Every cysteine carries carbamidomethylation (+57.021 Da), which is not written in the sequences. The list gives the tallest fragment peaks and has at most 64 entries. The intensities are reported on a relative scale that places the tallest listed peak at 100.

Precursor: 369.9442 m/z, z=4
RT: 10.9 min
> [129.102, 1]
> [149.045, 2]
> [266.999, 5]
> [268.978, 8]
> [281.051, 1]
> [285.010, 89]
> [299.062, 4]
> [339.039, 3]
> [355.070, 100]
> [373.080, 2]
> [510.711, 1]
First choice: EKPQQSPAIEHGR
Match probability: 0.60
Observed mass: 1475.748 Da
Peak identities: -

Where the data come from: The biological material was derived from Homo sapiens. Proteins were proteolysed with trypsin. Recorded on Orbitrap Fusion Lumos.